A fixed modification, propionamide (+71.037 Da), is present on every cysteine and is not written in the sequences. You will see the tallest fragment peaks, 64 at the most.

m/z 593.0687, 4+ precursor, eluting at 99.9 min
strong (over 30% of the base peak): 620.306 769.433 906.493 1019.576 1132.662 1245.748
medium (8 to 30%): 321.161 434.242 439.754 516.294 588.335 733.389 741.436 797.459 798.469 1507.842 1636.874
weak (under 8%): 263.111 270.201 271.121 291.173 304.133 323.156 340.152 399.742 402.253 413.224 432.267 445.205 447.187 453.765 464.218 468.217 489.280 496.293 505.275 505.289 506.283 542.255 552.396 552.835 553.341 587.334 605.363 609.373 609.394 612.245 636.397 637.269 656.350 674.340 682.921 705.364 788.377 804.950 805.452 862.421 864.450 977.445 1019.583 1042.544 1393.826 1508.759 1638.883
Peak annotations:
321.16,y2 +CK
434.24,y3 +I
505.28,y4 +A
620.31,y5 +D
733.39,y6 +I
862.42,y7 +E
977.45,y8 +D
656.35,b7
769.43,b8 +L
906.49,b9 +H
1019.58,b10 +I
1132.66,b11 +I
1245.75,b12 +I
1507.84,b14 +FD
1636.87,b15 +E
304.13,y2-NH3
741.44,a8
Putative peptide: RLGANSGLHIIIFDEIDAICK
Confidence: very high, 99%
PTMs: only the fixed ones
Calculated monoisotopic mass: 2368.2573 Da
Error: -4.9 ppm
Share of listed intensity explained: 70%
Bonds covered: 13 of 20
Taxon: Homo sapiens
Neutral mass: 2368.246 Da
Order not fixed by the main ion series: R1-G7, C20-K21

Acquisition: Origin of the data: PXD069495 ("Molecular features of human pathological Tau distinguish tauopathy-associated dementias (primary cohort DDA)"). The sample originates from Homo sapiens. Experimental condition: material: cerebral cortex; clinical group: chronic traumatic encephalopathy; extract: sarkosyl-insoluble fraction. Proteins were digested with trypsin. For these measurements the instrument was timsTOF Pro.